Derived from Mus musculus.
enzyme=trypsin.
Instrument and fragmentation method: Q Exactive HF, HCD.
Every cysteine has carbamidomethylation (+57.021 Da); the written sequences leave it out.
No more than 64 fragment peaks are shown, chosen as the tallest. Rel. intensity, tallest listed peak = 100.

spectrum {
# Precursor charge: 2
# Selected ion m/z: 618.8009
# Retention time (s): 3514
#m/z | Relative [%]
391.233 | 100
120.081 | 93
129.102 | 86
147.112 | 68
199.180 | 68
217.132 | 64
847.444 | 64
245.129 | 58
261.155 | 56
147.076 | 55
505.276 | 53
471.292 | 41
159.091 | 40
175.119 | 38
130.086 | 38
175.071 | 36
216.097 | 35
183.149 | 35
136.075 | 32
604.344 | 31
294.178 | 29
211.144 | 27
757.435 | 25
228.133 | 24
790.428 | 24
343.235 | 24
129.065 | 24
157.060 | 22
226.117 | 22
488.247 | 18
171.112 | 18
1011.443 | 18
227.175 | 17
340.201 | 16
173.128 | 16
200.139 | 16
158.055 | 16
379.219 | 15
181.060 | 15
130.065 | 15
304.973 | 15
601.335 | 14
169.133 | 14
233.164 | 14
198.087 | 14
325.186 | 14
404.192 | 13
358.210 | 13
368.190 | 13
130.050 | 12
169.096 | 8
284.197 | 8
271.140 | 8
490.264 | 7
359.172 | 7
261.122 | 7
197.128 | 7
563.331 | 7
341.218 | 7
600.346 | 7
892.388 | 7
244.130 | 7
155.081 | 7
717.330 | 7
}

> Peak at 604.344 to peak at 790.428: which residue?
Peak-to-peak difference 186.084; matches tryptophan (W), residue mass 186.079.

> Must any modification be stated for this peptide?
The answer is no.

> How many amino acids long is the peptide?
11 amino acid residues.

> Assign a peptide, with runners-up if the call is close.
SSSQGWVNPFK (prob. 0.99)

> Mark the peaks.
F immonium: 120.081
y1-H2O+: 129.102
y1-NH3+: 130.086
a2+: 147.076
y1+: 147.112
b2-H2O+: 157.060
W immonium: 159.091
b2+: 175.071
y2+: 294.178
int. NPF: 359.172
y3+: 391.233
y4+: 505.276
y5+: 604.344
y6+: 790.428
y7+: 847.444

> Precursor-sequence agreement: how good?
Against the calculated m/z of 618.8040, the error is -5.0 ppm.

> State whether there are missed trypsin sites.
No site was missed.